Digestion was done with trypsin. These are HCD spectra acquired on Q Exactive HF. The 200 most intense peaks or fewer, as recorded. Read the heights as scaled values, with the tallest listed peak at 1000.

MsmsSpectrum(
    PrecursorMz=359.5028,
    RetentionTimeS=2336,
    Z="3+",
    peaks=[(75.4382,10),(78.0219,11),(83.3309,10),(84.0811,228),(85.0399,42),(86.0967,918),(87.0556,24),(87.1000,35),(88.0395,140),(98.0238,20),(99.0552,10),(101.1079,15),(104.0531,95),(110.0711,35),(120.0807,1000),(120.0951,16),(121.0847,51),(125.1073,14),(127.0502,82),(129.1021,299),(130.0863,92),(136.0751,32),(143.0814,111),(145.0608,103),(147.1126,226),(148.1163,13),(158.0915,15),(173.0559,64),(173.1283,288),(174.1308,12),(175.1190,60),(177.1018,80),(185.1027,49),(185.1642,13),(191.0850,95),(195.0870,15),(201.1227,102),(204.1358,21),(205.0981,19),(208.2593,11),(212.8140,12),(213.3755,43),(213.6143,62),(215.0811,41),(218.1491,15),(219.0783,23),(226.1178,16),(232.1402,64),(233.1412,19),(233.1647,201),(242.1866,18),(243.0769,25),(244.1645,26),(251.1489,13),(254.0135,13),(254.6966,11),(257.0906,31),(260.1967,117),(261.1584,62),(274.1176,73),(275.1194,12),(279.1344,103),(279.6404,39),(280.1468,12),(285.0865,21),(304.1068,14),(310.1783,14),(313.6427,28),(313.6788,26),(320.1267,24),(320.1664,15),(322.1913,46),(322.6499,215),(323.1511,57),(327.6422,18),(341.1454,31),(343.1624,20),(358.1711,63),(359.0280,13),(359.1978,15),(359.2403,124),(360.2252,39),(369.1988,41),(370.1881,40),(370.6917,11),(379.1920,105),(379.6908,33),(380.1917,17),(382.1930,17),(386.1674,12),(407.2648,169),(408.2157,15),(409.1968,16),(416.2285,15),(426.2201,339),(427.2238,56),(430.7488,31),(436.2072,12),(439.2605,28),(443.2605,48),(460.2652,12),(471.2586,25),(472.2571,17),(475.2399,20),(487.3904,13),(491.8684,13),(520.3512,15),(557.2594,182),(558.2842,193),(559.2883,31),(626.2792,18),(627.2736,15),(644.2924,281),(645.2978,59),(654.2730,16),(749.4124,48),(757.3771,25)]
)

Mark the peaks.
175.1190 -> y(1) +R | 232.1402 -> y(2) +G | 369.1988 -> y(3) +H | 185.1027 -> y(3)++ | 426.2201 -> y(4) +G | 213.6143 -> y(4)++ | 557.2594 -> y(5) +M | 279.1344 -> y(5)++ | 644.2924 -> y(6) +S | 322.6499 -> y(6)++ | 757.3771 -> y(7) +L | 379.1920 -> y(7)++ | 173.0559 -> b(2) +DG | 320.1267 -> b(3) +F | 158.0915 -> y(1)-NH3 | 409.1968 -> y(4)-NH3 | 205.0981 -> y(4)-NH3++ | 626.2792 -> y(6)-H2O | 313.6427 -> y(6)-H2O++ | 370.1881 -> y(7)-H2O++ | 88.0395 -> a(1) | 145.0608 -> a(2) | 191.0850 -> internal SM-CO | 195.0870 -> internal GH | 219.0783 -> internal SM | 233.1647 -> internal FL-CO | 261.1584 -> internal FL | 86.0967 -> L/I immonium | 104.0531 -> M immonium | 110.0711 -> H immonium | 120.0807 -> F immonium | 87.1000 -> L/I immonium isotope | 121.0847 -> F immonium isotope | 233.1412 -> y(2) isotope | 323.1511 -> y(6)++ isotope | 370.6917 -> y(7)-H2O++ isotope | 379.6908 -> y(7)++ isotope | 380.1917 -> y(7)++ 2nd isotope | 427.2238 -> y(4) isotope | 645.2978 -> y(6) isotope

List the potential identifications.
DGFLSMGHGR
Posterior probability: 0.99
Likely interfering peptide: SLKNDLFLK, charge 3, m/z 359.88; its peaks: 147.1126 -> y(1) | 201.1227 -> b(2) | 260.1967 -> y(2) | 407.2648 -> y(3) | 443.2605 -> b(4) | 520.3512 -> y(4) | 558.2842 -> b(5)